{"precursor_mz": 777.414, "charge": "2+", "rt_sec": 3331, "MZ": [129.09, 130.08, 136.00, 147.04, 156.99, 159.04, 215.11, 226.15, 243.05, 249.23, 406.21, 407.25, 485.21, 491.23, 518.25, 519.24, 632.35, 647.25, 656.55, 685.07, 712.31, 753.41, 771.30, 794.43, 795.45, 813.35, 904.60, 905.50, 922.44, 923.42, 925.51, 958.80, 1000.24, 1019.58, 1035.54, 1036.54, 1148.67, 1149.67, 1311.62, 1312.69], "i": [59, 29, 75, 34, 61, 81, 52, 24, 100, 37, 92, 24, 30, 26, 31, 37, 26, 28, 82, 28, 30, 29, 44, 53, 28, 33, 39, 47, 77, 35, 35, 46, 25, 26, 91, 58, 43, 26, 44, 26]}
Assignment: LEYLLQFDQKEK
Reliability: firm, 99%
Other contenders: -
Share of listed intensity explained: 66%
Protein match: FYVE and coiled-coil domain-containing protein 1 (Fyco1, Q8VDC1)
Protein positions: 49-60
Species: Mus musculus
Measured neutral mass: 1552.813 Da
Stretches of unproven order: L1-E2, D8-E11
Ions assigned:
y1	147.04
y5	647.25
y6	794.43
y7	922.44
y8	1035.54
y8++	518.25
y9	1148.67
y10	1311.62
y10++	656.55
b2	243.05
b3	406.21
b4	519.24
b5	632.35
y1-H2O	129.09
a2	215.11
a4	491.23
y11-H2O++ or y11-NH3++	712.31
imm Y	136.00
b3 iso1	407.25
y6 iso1	795.45
y7 iso1	923.42
y8 iso1	1036.54
y9 iso1	1149.67
y10 iso1	1312.69

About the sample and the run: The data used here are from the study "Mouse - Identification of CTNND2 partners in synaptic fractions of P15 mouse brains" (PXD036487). The biological material was derived from Mus musculus. Sample details: strain: Swiss; material: brain synaptic membrane fraction; time: postnatal day 15. The sample was digested using trypsin. For these measurements the instrument was Orbitrap Fusion and fragmentation was done by HCD. Fragment masses are of low resolution, good to about 0.5 m/z.